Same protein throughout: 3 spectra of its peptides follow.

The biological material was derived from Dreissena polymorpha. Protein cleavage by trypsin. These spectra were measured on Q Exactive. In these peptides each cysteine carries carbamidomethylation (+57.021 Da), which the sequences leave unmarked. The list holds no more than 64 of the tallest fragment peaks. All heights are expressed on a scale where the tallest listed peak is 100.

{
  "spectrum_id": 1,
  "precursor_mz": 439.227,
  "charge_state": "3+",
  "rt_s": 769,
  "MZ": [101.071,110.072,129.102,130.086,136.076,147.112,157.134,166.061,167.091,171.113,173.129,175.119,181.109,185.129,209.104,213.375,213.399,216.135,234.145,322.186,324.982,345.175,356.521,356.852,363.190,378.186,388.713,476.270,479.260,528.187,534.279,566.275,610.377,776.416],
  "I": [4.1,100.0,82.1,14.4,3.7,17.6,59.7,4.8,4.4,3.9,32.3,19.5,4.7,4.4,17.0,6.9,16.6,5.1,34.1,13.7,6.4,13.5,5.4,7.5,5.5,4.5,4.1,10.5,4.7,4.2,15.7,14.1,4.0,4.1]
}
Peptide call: AIHAM[+15.9949]GDKIESK [99%]
Fragment assignments: 110.072 [imm H]; 129.102 [y1-H2O]; 130.086 [y1-NH3]; 147.112 [y1]; 157.134 [a2]; 181.109 [internal-HA-CO]; 185.129 [b2]; 209.104 [internal-HA]; 216.135 [y2-H2O]; 234.145 [y2]; 322.186 [b3]; 345.175 [y3-H2O]; 363.190 [y3]; 388.713 [y7++]; 476.270 [y4]; 534.279 [y10-CH4SO++]; 566.275 [y10++]; 776.416 [y7]

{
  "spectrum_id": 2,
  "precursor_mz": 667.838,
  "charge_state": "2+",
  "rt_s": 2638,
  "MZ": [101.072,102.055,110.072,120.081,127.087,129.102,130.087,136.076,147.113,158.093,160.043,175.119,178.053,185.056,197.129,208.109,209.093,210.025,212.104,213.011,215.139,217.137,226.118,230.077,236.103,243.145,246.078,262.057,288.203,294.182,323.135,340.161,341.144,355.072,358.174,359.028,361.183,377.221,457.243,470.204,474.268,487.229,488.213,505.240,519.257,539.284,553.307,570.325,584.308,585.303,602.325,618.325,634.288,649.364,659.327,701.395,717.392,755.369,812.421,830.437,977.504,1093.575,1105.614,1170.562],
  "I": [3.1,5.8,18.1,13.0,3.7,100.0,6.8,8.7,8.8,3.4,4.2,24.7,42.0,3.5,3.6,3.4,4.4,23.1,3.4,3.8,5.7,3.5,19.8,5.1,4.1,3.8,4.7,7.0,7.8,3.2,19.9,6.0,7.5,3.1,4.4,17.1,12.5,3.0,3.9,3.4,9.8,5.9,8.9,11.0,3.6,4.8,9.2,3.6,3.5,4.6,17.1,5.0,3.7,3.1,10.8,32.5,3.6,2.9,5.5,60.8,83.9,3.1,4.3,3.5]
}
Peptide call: DNKFEVQIGER [99%]
Fragment assignments: 101.072 [imm Q]; 102.055 [imm E]; 120.081 [imm F]; 158.093 [y1-NH3]; 175.119 [y1]; 230.077 [b2]; 243.145 [internal-NK]; 340.161 [b3-H2O]; 341.144 [b3-NH3]; 358.174 [b3]; 361.183 [y3]; 457.243 [y4-NH3]; 474.268 [y4]; 487.229 [b4-H2O]; 488.213 [b4-NH3]; 505.240 [b4]; 519.257 [internal-NKFE]; 553.307 [y9++]; 585.303 [y5-NH3]; 602.325 [y5]; 634.288 [b5]; 659.327 [parent-NH3++]; 701.395 [y6]; 812.421 [y7-H2O]; 830.437 [y7]; 977.504 [y8]

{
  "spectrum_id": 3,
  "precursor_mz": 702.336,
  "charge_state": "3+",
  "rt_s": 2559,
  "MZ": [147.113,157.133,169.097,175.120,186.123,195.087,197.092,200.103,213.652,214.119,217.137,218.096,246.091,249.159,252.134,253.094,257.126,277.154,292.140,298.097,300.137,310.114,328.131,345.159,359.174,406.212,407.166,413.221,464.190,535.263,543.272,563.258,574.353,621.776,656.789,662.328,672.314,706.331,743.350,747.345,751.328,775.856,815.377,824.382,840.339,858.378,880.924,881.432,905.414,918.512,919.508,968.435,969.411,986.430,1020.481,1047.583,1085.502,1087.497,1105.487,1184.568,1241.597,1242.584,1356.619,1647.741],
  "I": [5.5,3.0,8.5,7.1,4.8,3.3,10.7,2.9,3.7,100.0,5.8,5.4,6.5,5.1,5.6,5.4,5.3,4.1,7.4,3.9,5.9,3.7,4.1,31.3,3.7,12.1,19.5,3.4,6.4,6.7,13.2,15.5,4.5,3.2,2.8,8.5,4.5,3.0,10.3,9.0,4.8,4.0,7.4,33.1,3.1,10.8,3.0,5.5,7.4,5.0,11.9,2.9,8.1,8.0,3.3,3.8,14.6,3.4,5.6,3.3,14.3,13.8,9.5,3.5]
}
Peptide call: VNMIPGHDGVVQDAEHCVK [99%]
Fragment assignments: 147.113 [y1]; 186.123 [a2]; 195.087 [internal-GH]; 197.092 [b2-NH3]; 214.119 [b2]; 218.096 [internal-NM-CO]; 246.091 [internal-NM]; 253.094 [internal-HD]; 292.140 [internal-PGH]; 298.097 [internal-HC]; 310.114 [internal-GHD]; 328.131 [b3-NH3]; 345.159 [b3]; 359.174 [internal-NMI]; 406.212 [y3]; 407.166 [internal-PGHD]; 464.190 [internal-PGHDG]; 543.272 [y4]; 563.258 [internal-PGHDGV]; 672.314 [y5]; 743.350 [y6]; 747.345 [y13++]; 775.856 [y14++]; 815.377 [y15-H2O++]; 824.382 [y15++]; 858.378 [y7]; 880.924 [y16++]; 881.432 [y16++ 13C]; 968.435 [y8-H2O]; 969.411 [y8-NH3]; 986.430 [y8]; 1085.502 [y9]; 1184.568 [y10]; 1241.597 [y11]; 1356.619 [y12]; 1647.741 [y15]

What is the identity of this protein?
Propionyl-CoA carboxylase alpha chain, mitochondrial (DPMN_138067, A0A9D4JEA1).

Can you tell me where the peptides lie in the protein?
AIHAMGDKIESK (141-152), VNMIPGHDGVVQDAEHCVK (160-178), DNKFEVQIGER (549-559).

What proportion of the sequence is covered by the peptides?
Coverage 6% (42/699 residues).